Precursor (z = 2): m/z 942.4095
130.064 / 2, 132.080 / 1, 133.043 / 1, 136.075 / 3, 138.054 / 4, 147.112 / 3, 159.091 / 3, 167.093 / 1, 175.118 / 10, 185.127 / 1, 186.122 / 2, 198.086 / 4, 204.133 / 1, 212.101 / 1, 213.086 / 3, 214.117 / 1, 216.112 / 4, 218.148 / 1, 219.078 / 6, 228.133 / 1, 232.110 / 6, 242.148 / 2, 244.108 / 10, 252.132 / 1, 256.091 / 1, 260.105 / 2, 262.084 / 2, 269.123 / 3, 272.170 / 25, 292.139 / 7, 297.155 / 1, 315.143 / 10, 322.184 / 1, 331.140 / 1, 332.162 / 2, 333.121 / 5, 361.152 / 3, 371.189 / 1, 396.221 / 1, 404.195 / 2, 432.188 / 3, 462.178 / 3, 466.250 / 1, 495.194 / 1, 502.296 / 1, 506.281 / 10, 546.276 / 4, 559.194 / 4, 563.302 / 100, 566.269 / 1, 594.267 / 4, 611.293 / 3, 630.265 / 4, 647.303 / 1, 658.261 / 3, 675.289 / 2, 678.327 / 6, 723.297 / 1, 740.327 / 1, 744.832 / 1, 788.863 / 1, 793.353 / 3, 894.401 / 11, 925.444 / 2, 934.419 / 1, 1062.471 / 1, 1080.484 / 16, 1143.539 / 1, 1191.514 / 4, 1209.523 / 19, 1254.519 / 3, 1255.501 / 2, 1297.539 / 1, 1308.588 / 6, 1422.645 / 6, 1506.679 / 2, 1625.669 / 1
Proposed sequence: GWAM[Oxidation]NVEWTDDPH[Carbamidomethyl]PR
Match probability: 0.90
Mods: oxidation on M4 and carbamidomethylation on H13; Elemental formula: C82H114N24O26S; Matched intensity: 76%; Backbone bonds with an ion: 13 of 14; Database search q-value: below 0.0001
Matched peaks: 159.091 imm. W, 175.118 y1+, 186.122 NV-CO internal, 213.086 DP internal, 214.117 NV internal, 216.112 a2+, 219.078 AM[Oxidation] internal, 244.108 b2+, 262.084 M[Oxidation]N internal, 272.170 y2+, 292.139 PH[Carbamidomethyl] internal, 315.143 b3+, 333.121 AM[Oxidation]N internal, 361.152 M[Oxidation]NV internal, 432.188 AM[Oxidation]NV internal, 462.178 b4+, 466.250 y3+, 546.276 y4-NH3+, 559.194 b5-NH3+, 563.302 y4+, 611.293 b6-CH4SO+, 658.261 b6-NH3+, 675.289 b6+, 678.327 y5+, 793.353 y6+, 894.401 y7+, 1062.471 y8-H2O+, 1080.484 y8+, 1191.514 y9-H2O+, 1209.523 y9+, 1308.588 y10+, 1422.645 y11+

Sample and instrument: Sample: Phaeodactylum tricornutum. Experimental condition: material: cells. Proteolytic enzyme: trypsin. The mass spectrometer used for acquisition was Q Exactive Plus.